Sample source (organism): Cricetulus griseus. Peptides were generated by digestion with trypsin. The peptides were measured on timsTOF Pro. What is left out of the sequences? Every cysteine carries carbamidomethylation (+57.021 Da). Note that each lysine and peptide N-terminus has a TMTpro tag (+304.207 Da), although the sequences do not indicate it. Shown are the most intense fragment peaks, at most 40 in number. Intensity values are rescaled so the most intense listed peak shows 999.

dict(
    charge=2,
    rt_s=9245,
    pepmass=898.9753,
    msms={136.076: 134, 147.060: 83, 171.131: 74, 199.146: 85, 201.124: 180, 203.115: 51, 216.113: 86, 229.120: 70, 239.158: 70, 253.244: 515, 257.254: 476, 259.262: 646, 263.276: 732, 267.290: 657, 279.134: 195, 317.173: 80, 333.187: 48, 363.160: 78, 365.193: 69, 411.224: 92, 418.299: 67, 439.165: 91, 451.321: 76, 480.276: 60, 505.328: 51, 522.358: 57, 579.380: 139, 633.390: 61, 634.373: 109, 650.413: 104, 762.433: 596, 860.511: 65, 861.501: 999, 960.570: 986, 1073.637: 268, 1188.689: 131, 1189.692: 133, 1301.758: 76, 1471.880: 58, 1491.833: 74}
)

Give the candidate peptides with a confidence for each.
LSQEVVLDIGCPY
Confidence: 0.99

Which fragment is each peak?
279.134  y2 +PY
439.165  y3 +C
418.299  b1 +L
505.328  b2 +S
633.390  b3 +Q
762.433  b4 +E
861.501  b5 +V
960.570  b6 +V
1188.689  b8 +LD
1301.758  b9 +I
199.146  int VV
201.124  int EV-28
229.120  int EV
136.076  Imm-Y
1189.692  b8 iso1

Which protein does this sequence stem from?
alpha-mannosidase (I79_003606, G3H0F1), residues 809 to 821; number of other genes with the same peptide: 1.

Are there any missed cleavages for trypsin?
It has none.

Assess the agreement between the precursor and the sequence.
Referenced to the computed m/z of 898.9748, the error is +0.5 ppm.